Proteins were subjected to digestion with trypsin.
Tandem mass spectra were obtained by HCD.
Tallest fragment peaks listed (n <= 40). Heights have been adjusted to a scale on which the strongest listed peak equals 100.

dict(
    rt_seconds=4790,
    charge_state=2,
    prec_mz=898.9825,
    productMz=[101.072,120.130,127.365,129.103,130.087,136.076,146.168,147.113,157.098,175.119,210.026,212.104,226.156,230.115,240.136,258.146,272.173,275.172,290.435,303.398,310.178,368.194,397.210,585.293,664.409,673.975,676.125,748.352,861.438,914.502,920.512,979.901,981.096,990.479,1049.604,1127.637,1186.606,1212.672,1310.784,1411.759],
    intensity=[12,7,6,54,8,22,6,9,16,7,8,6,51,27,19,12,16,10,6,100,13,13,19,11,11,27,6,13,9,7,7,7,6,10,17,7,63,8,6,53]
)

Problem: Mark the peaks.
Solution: 147.113 y(1)+; 310.178 y(2)+; 397.210 y(3)+; 585.293 y(5)+; 748.352 y(6)+; 861.438 y(7)+; 990.479 y(8)+; 1186.606 y(10)+; 1411.759 y(12)+; 157.098 b(2)+; 258.146 b(3)+; 1049.604 b(10)+; 1212.672 b(11)+; 130.087 y(1)-NH3+; 240.136 b(3)-H2O+; 368.194 b(4)-H2O+; 129.103 a(2)+; 212.104 int TQ-H2O; 226.156 int PK; 230.115 int TQ; 664.409 int PKPVEI; 101.072 immonium Q; 136.076 immonium Y

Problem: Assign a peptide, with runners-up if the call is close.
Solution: GVTQPKPVEIYSTSYK, probability 99%

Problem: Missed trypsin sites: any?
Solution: No missed sites.

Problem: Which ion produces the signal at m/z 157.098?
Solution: The peak at m/z 157.098 belongs to b(2)+, i.e. the first 2 residues (GV), charge 1+.

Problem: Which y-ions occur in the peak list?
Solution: y1, y2, y3, y5, y6, y7, y8, y10 and y12.